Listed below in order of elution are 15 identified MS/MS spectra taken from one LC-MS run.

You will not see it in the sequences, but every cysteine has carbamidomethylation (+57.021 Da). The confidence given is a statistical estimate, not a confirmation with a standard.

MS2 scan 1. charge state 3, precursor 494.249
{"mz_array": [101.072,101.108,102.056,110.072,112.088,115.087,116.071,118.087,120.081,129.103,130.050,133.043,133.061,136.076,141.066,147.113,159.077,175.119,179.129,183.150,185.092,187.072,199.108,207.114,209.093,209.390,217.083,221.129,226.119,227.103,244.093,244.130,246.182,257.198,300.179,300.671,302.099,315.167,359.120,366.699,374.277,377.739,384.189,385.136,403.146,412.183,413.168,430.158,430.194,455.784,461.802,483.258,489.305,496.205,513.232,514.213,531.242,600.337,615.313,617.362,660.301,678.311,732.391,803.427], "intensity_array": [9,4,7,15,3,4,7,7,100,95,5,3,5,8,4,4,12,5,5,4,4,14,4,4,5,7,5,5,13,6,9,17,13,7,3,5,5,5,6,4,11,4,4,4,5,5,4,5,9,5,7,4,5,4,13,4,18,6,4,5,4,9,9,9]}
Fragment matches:
m/z 118.087: y(1)
m/z 246.182: y(2)
m/z 374.277: y(3)
m/z 489.305: y(4)
m/z 617.362: y(5)
m/z 732.391: y(6)
m/z 366.699: y(6)^2
m/z 803.427: y(7)
m/z 244.130: b(2)
m/z 315.167: b(3)
m/z 430.194: b(4)
m/z 531.242: b(5)
m/z 678.311: b(6)
m/z 179.129: y(3)-NH3^2
m/z 600.337: y(5)-NH3
m/z 300.179: y(5)-H2O^2
m/z 300.671: y(5)-NH3^2
m/z 226.119: b(2)-H2O
m/z 227.103: b(2)-NH3
m/z 412.183: b(4)-H2O
m/z 413.168: b(4)-NH3
m/z 513.232: b(5)-H2O
m/z 514.213: b(5)-NH3
m/z 660.301: b(6)-H2O
m/z 101.108: a(1)
m/z 159.077: int(DA-CO)
m/z 187.072: int(DA)
m/z 217.083: int(DT)
m/z 244.093: int(DQ)
m/z 257.198: int(KK)
m/z 302.099: int(DAD)
m/z 359.120: int(DQD)
m/z 403.146: int(DADT)
m/z 430.158: int(ADQD)
m/z 101.072: Imm-Q
m/z 120.081: Imm-F
Candidate: KDADTFADQDKKV (secure)

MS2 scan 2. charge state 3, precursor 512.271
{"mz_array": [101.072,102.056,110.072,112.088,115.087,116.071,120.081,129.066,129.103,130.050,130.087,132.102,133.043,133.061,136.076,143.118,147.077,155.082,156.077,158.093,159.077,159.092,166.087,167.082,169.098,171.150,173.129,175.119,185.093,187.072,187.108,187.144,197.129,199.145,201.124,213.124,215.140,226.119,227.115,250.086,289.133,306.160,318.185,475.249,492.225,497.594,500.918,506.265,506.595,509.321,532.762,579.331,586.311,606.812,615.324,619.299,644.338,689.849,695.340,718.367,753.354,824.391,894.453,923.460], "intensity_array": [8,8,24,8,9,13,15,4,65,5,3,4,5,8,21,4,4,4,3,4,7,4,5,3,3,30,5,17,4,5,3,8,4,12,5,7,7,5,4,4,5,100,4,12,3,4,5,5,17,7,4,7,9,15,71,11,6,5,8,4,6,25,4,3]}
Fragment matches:
m/z 175.119: y(1)
m/z 306.160: y(2)
m/z 492.225: y(4)
m/z 475.249: y(8)^2
m/z 532.762: y(9)^2
m/z 158.093: b(2)^2
m/z 586.311: b(4)
m/z 615.324: b(10)^2
m/z 289.133: y(2)-NH3
m/z 695.340: y(11)-NH3^2
m/z 606.812: b(10)-NH3^2
m/z 506.265: parent-H2O^3
m/z 506.595: parent-NH3^3
m/z 112.088: Imm-R-NH3
m/z 159.092: Imm-W
Candidate: KWRDLTSRADMR (secure)

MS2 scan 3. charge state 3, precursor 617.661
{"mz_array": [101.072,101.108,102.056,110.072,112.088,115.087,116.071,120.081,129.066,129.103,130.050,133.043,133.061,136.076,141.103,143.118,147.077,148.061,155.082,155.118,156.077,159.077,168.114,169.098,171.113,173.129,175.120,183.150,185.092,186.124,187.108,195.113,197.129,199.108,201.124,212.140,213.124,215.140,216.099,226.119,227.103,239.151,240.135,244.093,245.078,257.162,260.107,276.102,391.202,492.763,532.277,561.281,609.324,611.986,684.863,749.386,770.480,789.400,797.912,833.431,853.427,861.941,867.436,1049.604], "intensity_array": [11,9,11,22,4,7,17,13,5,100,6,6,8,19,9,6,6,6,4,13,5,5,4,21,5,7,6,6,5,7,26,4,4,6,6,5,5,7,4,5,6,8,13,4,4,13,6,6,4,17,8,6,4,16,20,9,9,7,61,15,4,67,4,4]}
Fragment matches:
m/z 492.763: y(8)^2
m/z 684.863: y(12)^2
m/z 749.386: y(13)^2
m/z 797.912: y(14)^2
m/z 532.277: y(14)^3
m/z 833.431: y(15)^2
m/z 861.941: y(16)^2
m/z 186.124: b(2)
m/z 257.162: b(3)
m/z 789.400: y(14)-NH3^2
m/z 853.427: y(16)-NH3^2
m/z 168.114: b(2)-H2O
m/z 169.098: b(2)-NH3
m/z 239.151: b(3)-H2O
m/z 240.135: b(3)-NH3
m/z 101.108: a(1)
m/z 611.986: parent-NH3^3
m/z 101.072: int(GA-CO)
m/z 129.066: int(GA)
m/z 199.108: int(PE-CO)
m/z 226.119: int(GAP)
m/z 227.103: int(PE)
m/z 102.056: Imm-E
m/z 110.072: Imm-H
m/z 112.088: Imm-R-NH3
m/z 133.043: Imm-C(cam)
Candidate: KGAPEGVLDRCTHVRVG (probable)

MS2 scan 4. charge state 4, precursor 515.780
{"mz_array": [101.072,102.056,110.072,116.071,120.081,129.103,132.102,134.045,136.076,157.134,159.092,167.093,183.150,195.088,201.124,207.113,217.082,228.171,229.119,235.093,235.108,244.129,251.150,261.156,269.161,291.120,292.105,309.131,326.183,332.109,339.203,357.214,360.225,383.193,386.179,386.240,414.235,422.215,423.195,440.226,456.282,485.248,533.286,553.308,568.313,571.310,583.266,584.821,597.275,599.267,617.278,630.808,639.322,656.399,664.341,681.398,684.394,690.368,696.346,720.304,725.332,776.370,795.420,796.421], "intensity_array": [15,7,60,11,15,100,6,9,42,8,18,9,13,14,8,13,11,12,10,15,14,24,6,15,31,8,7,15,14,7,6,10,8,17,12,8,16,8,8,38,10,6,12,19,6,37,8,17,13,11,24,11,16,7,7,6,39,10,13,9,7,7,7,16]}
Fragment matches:
m/z 132.102: y(1)
m/z 269.161: y(2)
m/z 326.183: y(3)
m/z 440.226: y(4)
m/z 553.308: y(5)
m/z 639.322: y(11)^2
m/z 228.171: b(2)
m/z 357.214: b(3)
m/z 456.282: b(4)
m/z 571.310: b(5)
m/z 684.394: b(6)
m/z 584.821: b(10)^2
m/z 690.368: b(12)^2
m/z 251.150: y(2)-H2O
m/z 422.215: y(4)-H2O
m/z 423.195: y(4)-NH3
m/z 664.341: y(6)-NH3
m/z 630.808: y(11)-NH3^2
m/z 339.203: b(3)-H2O
m/z 656.399: a(6)
m/z 309.131: int(NGH)
m/z 386.179: int(NRD)
m/z 485.248: int(VNRD)
m/z 101.072: Imm-Q
m/z 102.056: Imm-E
m/z 110.072: Imm-H
Candidate: KVEVDLVNRDPNQLNGHL (secure)

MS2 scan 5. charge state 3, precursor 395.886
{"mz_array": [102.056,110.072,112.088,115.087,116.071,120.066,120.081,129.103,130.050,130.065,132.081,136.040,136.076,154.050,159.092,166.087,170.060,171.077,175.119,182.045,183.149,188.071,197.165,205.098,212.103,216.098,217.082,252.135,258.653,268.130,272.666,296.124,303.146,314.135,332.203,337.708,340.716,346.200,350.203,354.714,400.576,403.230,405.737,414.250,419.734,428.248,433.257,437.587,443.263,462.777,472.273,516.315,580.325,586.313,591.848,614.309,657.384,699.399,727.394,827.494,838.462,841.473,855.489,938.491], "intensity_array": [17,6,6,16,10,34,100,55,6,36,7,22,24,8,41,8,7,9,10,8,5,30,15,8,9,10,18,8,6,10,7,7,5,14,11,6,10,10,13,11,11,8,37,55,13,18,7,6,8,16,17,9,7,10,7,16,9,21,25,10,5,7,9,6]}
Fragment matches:
m/z 120.066: y(1)
m/z 354.714: b(5)^2
m/z 855.489: b(6)
m/z 428.248: b(6)^2
m/z 102.056: y(1)-H2O
m/z 216.098: y(2)-H2O
m/z 217.082: y(2)-NH3
m/z 314.135: y(3)-NH3
m/z 272.666: b(4)-NH3^2
m/z 346.200: b(5)-NH3^2
m/z 838.462: b(6)-NH3
m/z 419.734: b(6)-NH3^2
m/z 827.494: a(6)
m/z 433.257: int(LYR)
m/z 580.325: int(LYRF)
m/z 614.309: int(YRFF)
m/z 112.088: Imm-R-NH3
m/z 120.081: Imm-F
m/z 136.076: Imm-Y
Candidate: KLYRFFPNT (probable)

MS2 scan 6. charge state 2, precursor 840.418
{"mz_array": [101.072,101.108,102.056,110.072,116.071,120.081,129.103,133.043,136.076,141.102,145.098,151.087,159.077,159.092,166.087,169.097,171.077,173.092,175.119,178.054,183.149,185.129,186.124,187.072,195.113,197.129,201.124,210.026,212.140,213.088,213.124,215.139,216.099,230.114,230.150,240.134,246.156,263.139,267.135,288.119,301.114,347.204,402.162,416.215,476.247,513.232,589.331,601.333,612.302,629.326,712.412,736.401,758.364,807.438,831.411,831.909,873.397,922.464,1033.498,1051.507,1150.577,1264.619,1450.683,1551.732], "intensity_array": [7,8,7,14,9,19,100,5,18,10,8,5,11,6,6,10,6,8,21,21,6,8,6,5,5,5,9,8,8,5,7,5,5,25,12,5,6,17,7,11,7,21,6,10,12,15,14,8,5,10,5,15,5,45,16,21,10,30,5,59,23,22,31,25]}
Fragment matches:
m/z 175.119: y(1)
m/z 246.156: y(2)
m/z 347.204: y(3)
m/z 476.247: y(4)
m/z 589.331: y(5)
m/z 736.401: y(6)
m/z 807.438: y(7)
m/z 922.464: y(8)
m/z 1051.507: y(9)
m/z 1150.577: y(10)
m/z 1264.619: y(11)
m/z 1450.683: y(13)
m/z 1551.732: y(14)
m/z 230.150: b(2)
m/z 416.215: b(4)
m/z 629.326: b(6)
m/z 758.364: b(7)
m/z 873.397: b(8)
m/z 1033.498: y(9)-H2O
m/z 212.140: b(2)-H2O
m/z 213.124: b(2)-NH3
m/z 513.232: b(5)-NH3
m/z 612.302: b(6)-NH3
m/z 101.108: a(1)
m/z 601.333: a(6)
m/z 831.411: parent-H2O^2
m/z 831.909: parent-NH3^2
m/z 145.098: int(TA-CO)
m/z 159.077: int(TG)
m/z 173.092: int(TA)
m/z 187.072: int(GE)
m/z 288.119: int(TGE)
m/z 301.114: int(GEN)
m/z 402.162: int(TGEN)
m/z 102.056: Imm-E
m/z 120.081: Imm-F
Candidate: KTGENVEDAFLETAR (secure)

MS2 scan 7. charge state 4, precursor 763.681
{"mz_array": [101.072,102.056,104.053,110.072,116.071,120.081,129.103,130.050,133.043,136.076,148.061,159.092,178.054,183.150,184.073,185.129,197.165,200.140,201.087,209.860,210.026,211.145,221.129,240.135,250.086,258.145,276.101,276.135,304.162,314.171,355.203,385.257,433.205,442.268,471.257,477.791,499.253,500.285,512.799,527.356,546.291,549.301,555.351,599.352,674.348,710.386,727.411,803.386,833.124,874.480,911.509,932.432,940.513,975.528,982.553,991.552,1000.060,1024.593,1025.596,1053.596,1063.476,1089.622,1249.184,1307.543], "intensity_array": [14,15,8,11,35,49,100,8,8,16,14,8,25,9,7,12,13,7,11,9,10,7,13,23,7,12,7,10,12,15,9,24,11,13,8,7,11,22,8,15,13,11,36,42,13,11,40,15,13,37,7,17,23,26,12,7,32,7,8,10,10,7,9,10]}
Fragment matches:
m/z 116.071: y(1)
m/z 385.257: y(3)
m/z 500.285: y(4)
m/z 599.352: y(5)
m/z 727.411: y(6)
m/z 874.480: y(7)
m/z 975.528: y(8)
m/z 1000.060: y(18)^2
m/z 1249.184: y(24)^2
m/z 833.124: y(24)^3
m/z 258.145: b(2)
m/z 442.268: b(4)
m/z 555.351: b(5)
m/z 940.513: b(10)
m/z 1053.596: b(11)
m/z 982.553: b(20)^2
m/z 1089.622: b(22)^2
m/z 211.145: y(2)-H2O
m/z 710.386: y(6)-NH3
m/z 355.203: y(6)-H2O^2
m/z 991.552: y(18)-NH3^2
m/z 240.135: b(2)-H2O
m/z 527.356: a(5)
m/z 1025.596: a(11)
m/z 185.129: int(AL)
m/z 201.087: int(EA)
m/z 276.135: int(FQ)
m/z 314.171: int(EAL)
m/z 499.253: int(PSGSGL)
m/z 101.072: Imm-Q
m/z 102.056: Imm-E
m/z 120.081: Imm-F
Candidate: KEALLPSGSGLPVKRGGSTQLTFQVDRLP (probable)

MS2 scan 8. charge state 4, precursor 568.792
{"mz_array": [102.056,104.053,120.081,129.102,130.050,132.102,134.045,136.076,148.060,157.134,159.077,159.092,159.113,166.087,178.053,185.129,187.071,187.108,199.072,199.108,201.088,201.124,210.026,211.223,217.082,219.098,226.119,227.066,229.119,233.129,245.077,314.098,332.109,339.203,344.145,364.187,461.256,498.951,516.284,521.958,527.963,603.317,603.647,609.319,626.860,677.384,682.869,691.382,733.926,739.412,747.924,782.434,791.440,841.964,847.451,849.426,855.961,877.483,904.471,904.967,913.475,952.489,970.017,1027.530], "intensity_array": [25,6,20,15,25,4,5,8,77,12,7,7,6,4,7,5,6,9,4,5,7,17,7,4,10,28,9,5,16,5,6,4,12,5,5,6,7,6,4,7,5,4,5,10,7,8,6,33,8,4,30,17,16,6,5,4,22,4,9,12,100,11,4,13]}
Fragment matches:
m/z 148.060: y(1)
m/z 219.098: y(2)
m/z 626.860: b(11)^2
m/z 691.382: b(12)^2
m/z 461.256: b(12)^3
m/z 747.924: b(13)^2
m/z 498.951: b(13)^3
m/z 791.440: b(14)^2
m/z 527.963: b(14)^3
m/z 855.961: b(15)^2
m/z 913.475: b(16)^2
m/z 609.319: b(16)^3
m/z 970.017: b(17)^2
m/z 1027.530: b(18)^2
m/z 130.050: y(1)-H2O
m/z 201.088: y(2)-H2O
m/z 682.869: b(12)-NH3^2
m/z 739.412: b(13)-NH3^2
m/z 782.434: b(14)-H2O^2
m/z 847.451: b(15)-NH3^2
m/z 904.471: b(16)-H2O^2
m/z 904.967: b(16)-NH3^2
m/z 159.077: int(DA-CO)
m/z 187.071: int(DA)
m/z 199.072: int(SE-H2O)
m/z 201.124: int(LS)
m/z 217.082: int(SE)
m/z 227.066: int(ED-H2O)
m/z 229.119: int(DL)
m/z 245.077: int(ED)
m/z 314.098: int(SED-H2O)
m/z 332.109: int(SED)
m/z 344.145: int(DLD)
m/z 102.056: Imm-E
Candidate: KAARDLEARIQELSEDLDAE (probable)

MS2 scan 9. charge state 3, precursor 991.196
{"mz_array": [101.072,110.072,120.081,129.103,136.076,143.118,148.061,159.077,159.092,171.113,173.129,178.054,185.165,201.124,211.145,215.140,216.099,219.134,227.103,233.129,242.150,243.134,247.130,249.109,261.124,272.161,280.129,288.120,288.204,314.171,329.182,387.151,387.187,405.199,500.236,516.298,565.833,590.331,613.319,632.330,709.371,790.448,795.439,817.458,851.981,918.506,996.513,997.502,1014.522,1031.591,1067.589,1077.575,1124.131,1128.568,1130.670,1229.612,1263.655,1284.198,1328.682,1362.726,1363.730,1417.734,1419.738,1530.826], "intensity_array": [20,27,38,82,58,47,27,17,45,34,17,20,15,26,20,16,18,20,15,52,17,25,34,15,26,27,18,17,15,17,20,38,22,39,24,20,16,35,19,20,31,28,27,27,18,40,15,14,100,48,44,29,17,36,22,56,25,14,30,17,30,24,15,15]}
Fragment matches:
m/z 247.130: y(2)
m/z 405.199: y(4)
m/z 632.330: y(6)
m/z 1014.522: y(9)
m/z 1128.568: y(10)
m/z 1229.612: y(11)
m/z 1328.682: y(12)
m/z 590.331: b(6)
m/z 790.448: b(8)
m/z 918.506: b(9)
m/z 1031.591: b(10)
m/z 516.298: b(10)^2
m/z 565.833: b(11)^2
m/z 1417.734: b(14)
m/z 709.371: b(14)^2
m/z 1530.826: b(15)
m/z 1284.198: b(24)^2
m/z 387.187: y(4)-H2O
m/z 996.513: y(9)-H2O
m/z 997.502: y(9)-NH3
m/z 216.099: int(TGG)
m/z 272.161: int(TGI)
m/z 329.182: int(SIQ)
m/z 387.151: int(VGDD)
m/z 101.072: Imm-Q
m/z 120.081: Imm-F
Candidate: KFTGGVSIQIVGDDLLVTNPERVQTGID (secure)

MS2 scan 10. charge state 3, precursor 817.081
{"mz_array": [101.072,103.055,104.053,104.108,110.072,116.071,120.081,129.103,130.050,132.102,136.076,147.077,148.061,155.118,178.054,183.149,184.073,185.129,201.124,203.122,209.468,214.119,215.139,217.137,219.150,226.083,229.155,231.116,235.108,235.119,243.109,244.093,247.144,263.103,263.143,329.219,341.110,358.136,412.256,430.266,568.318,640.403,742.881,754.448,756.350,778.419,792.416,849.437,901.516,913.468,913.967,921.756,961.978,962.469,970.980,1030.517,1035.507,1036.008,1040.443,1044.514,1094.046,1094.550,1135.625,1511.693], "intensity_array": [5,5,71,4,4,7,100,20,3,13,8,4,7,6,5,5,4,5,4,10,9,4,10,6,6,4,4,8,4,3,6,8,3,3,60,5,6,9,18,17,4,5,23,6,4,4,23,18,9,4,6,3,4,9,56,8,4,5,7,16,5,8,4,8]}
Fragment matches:
m/z 132.102: y(1)
m/z 263.143: y(2)
m/z 329.219: b(3)
m/z 430.266: b(4)
m/z 640.403: b(6)
m/z 754.448: b(8)
m/z 901.516: b(9)
m/z 1135.625: b(11)
m/z 568.318: b(11)^2
m/z 742.881: b(14)^2
m/z 792.416: b(15)^2
m/z 849.437: b(16)^2
m/z 913.468: b(17)^2
m/z 970.980: b(18)^2
m/z 1044.514: b(19)^2
m/z 1094.046: b(20)^2
m/z 412.256: b(4)-H2O
m/z 962.469: b(18)-NH3^2
m/z 1035.507: b(19)-H2O^2
m/z 1036.008: b(19)-NH3^2
m/z 201.124: int(SI)
m/z 203.122: int(VM-CO)
m/z 214.119: int(VN)
m/z 215.139: int(IT)
m/z 219.150: int(FV-CO)
m/z 231.116: int(VM)
m/z 235.108: int(DF-CO)
m/z 235.119: int(PH)
m/z 243.109: int(NQ)
m/z 244.093: int(QD)
m/z 247.144: int(FV)
m/z 263.103: int(DF)
m/z 358.136: int(NQD)
m/z 101.072: Imm-Q
m/z 104.053: Imm-M
m/z 110.072: Imm-H
m/z 120.081: Imm-F
m/z 136.076: Imm-Y
m/z 913.967: b(17)^2+i
m/z 1094.550: b(20)^2+i
Candidate: KSITPLGGFPHYGEVNQDFVMI (secure)

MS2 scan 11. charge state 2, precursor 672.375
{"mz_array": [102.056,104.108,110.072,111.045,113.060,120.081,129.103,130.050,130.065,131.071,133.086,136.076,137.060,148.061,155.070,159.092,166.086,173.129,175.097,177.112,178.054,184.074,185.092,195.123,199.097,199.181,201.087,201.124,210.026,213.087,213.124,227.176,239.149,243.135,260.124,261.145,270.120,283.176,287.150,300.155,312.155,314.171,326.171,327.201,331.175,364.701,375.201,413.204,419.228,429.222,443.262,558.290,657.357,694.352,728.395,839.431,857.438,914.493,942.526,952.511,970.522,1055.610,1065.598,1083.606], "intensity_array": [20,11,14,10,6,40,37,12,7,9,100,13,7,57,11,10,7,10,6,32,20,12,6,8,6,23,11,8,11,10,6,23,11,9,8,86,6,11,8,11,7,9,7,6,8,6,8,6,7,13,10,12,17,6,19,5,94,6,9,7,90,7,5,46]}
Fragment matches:
m/z 148.061: y(1)
m/z 261.145: y(2)
m/z 443.262: b(5)
m/z 558.290: b(6)
m/z 657.357: b(7)
m/z 728.395: b(8)
m/z 364.701: b(8)^2
m/z 857.438: b(9)
m/z 429.222: b(9)^2
m/z 970.522: b(10)
m/z 1083.606: b(11)
m/z 130.050: y(1)-H2O
m/z 243.135: y(2)-H2O
m/z 839.431: b(9)-H2O
m/z 952.511: b(10)-H2O
m/z 1065.598: b(11)-H2O
m/z 942.526: a(10)
m/z 1055.610: a(11)
m/z 199.181: int(LL-CO)
m/z 201.087: int(AE)
m/z 227.176: int(LL)
m/z 300.155: int(VAE)
m/z 314.171: int(VDV)
m/z 102.056: Imm-E
Candidate: KASGVDVAELLLE (secure)

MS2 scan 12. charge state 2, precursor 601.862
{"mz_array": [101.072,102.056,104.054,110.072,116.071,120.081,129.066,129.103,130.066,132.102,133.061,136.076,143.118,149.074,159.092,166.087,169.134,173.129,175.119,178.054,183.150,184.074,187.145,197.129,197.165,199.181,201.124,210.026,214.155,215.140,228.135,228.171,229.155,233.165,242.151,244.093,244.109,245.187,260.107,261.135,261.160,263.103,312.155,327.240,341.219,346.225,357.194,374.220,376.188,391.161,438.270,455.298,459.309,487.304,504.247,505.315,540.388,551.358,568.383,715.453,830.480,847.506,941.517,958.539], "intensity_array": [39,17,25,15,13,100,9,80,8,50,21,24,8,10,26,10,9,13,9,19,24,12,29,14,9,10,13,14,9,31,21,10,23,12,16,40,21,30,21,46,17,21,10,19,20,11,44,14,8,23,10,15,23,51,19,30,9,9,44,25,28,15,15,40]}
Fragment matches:
m/z 132.102: y(1)
m/z 245.187: y(2)
m/z 228.171: b(2)
m/z 327.240: b(3)
m/z 455.298: b(4)
m/z 568.383: b(5)
m/z 715.453: b(6)
m/z 830.480: b(7)
m/z 958.539: b(8)
m/z 438.270: b(4)-NH3
m/z 551.358: b(5)-NH3
m/z 941.517: b(8)-NH3
m/z 540.388: a(5)
m/z 341.219: int(VQL)
m/z 376.188: int(LFD)
m/z 391.161: int(FDQ)
m/z 504.247: int(QLFD)
m/z 101.072: Imm-Q
m/z 120.081: Imm-F
Candidate: KVVQLFDQLL (secure)

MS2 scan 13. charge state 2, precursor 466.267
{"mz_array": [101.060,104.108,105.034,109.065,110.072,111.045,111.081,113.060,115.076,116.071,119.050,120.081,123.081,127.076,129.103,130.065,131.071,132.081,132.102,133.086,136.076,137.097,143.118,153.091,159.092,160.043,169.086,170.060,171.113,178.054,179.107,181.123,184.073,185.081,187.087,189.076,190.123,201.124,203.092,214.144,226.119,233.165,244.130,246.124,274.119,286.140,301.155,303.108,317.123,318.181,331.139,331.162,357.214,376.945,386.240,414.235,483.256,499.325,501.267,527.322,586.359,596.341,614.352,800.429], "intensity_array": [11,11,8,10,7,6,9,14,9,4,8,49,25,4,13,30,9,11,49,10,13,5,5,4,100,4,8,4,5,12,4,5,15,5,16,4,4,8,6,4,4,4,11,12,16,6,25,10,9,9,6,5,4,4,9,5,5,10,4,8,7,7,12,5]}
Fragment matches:
m/z 132.102: y(1)
m/z 318.181: y(2)
m/z 244.130: b(2)
m/z 301.155: b(3)
m/z 414.235: b(4)
m/z 527.322: b(5)
m/z 614.352: b(6)
m/z 800.429: b(7)
m/z 226.119: b(2)-H2O
m/z 596.341: b(6)-H2O
m/z 386.240: a(4)
m/z 499.325: a(5)
m/z 586.359: a(6)
m/z 286.140: int(DGI)
m/z 159.092: Imm-W
Candidate: KDGILSWL (secure)

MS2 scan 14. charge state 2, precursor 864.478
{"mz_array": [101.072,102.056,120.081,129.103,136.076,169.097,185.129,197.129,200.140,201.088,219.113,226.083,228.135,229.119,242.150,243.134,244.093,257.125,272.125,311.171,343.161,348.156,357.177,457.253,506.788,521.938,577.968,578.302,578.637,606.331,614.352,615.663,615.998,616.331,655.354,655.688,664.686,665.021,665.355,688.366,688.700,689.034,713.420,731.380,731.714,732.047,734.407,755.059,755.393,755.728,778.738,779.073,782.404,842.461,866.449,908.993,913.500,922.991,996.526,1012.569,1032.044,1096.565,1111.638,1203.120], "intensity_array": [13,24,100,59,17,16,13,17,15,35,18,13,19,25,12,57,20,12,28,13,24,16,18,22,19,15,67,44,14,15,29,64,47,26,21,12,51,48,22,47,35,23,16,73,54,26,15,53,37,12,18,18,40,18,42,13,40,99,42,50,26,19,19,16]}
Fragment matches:
m/z 614.352: b(6)
m/z 713.420: b(7)
m/z 842.461: b(8)
m/z 913.500: b(9)
m/z 457.253: b(9)^2
m/z 1012.569: b(10)
m/z 506.788: b(10)^2
m/z 1111.638: b(11)
m/z 734.407: b(14)^2
m/z 243.134: y(2)-H2O
m/z 102.056: Imm-E
Candidate: KSADLVVEAVVENLEL (probable)

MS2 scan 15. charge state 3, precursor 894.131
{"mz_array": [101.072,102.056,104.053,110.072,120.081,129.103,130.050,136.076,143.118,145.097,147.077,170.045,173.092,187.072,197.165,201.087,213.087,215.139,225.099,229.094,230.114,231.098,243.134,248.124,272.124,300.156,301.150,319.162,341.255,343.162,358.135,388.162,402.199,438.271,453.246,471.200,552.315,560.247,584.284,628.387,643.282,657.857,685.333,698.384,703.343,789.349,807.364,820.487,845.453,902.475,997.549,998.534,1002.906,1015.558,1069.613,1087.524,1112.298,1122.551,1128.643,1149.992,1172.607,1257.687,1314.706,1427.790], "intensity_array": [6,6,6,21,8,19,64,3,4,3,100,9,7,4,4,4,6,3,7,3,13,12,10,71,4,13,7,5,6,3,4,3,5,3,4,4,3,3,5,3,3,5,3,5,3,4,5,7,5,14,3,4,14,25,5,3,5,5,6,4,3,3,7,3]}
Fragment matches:
m/z 147.077: y(1)
m/z 248.124: y(2)
m/z 319.162: y(3)
m/z 807.364: y(7)
m/z 1122.551: y(10)
m/z 341.255: b(3)
m/z 698.384: b(6)
m/z 845.453: b(7)
m/z 902.475: b(8)
m/z 1015.558: b(9)
m/z 1128.643: b(10)
m/z 1257.687: b(11)
m/z 1314.706: b(12)
m/z 657.857: b(12)^2
m/z 1427.790: b(13)
m/z 130.050: y(1)-NH3
m/z 230.114: y(2)-H2O
m/z 231.098: y(2)-NH3
m/z 301.150: y(3)-H2O
m/z 402.199: y(4)-H2O
m/z 789.349: y(7)-H2O
m/z 703.343: y(13)-H2O^2
m/z 438.271: b(4)-NH3
m/z 552.315: b(5)-NH3
m/z 997.549: b(9)-H2O
m/z 998.534: b(9)-NH3
m/z 1172.607: b(21)-H2O^2
m/z 145.097: int(TA-CO)
m/z 173.092: int(TA)
m/z 187.072: int(EG)
m/z 215.139: int(TI)
m/z 225.099: int(HS)
m/z 229.094: int(NN)
m/z 243.134: int(LE)
m/z 300.156: int(LEG)
m/z 358.135: int(NNE)
m/z 388.162: int(HSY)
m/z 453.246: int(TTIH)
m/z 101.072: Imm-Q
m/z 102.056: Imm-E
m/z 104.053: Imm-M
m/z 110.072: Imm-H
m/z 120.081: Imm-F
m/z 136.076: Imm-Y
Candidate: KVINNEFGILEGLMTTIHSYTATQ (secure)

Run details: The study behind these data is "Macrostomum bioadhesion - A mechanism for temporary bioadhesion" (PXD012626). Organism(s): Macrostomum lignano. The study identifies the proteins behind temporary adhesion in the flatworm Macrostomum lignano. Adhesive footprints from intact and tail-amputated worms, deglycosylated tail tissue, and lectin PNA pull-downs with blocked-lectin controls were analysed by LC-MS/MS after digestion with different proteases. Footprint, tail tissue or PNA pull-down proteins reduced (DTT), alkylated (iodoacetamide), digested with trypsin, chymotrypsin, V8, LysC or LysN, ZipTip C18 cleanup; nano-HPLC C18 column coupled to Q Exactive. Sample conditions: strain: DV1; material: tail tissue; extract: deglycosylated. Digestion protease: Lys-N. Instrument = Q Exactive; fragmentation = HCD.